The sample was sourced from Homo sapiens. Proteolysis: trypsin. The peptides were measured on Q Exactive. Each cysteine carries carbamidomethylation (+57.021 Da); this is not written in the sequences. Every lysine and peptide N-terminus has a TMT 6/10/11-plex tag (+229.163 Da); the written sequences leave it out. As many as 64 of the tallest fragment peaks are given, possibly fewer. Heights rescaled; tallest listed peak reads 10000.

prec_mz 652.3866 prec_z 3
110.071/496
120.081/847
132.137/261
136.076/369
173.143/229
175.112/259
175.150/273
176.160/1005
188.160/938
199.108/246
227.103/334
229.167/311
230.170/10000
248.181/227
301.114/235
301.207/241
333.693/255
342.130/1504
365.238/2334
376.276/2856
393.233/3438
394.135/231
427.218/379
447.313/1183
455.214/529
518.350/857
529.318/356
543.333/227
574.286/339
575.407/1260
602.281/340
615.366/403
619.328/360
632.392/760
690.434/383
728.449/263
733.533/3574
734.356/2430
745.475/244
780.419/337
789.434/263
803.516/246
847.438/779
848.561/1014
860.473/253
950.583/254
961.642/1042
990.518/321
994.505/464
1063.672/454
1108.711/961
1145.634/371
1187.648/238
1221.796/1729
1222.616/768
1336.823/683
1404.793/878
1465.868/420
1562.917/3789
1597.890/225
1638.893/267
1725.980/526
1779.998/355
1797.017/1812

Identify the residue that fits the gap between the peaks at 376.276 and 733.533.
They sit 357.257 apart, and that matches lysine (K) with a TMT 6/10/11-plex tag (residue mass 357.258).

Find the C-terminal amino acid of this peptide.
K = lysine.

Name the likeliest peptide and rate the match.
YPEDLFIDKK
Estimated confidence: secure

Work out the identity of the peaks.
imm. F 120.081, imm. Y 136.076, internal PE-CO 199.108, internal PE 227.103, cleaved tag 230.170, internal PED 342.130, a(1) 365.238, y(1) 376.276, b(1) 393.233, internal PEDL 455.214, internal PEDLF 602.281, b(3) 619.328, y(2) 733.533, b(4) 734.356, b(5) 847.438, y(3) 848.561, y(4) 961.642, b(6) 994.505, y(5) 1108.711, y(6) 1221.796, b(8) 1222.616, y(7) 1336.823, y(8) 1465.868, y(9) 1562.917

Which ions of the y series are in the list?
y1, y2, y3, y4, y5, y6, y7, y8 and y9.

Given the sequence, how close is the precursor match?
By calculation the m/z is 652.3867, which means an error of -0.2 ppm.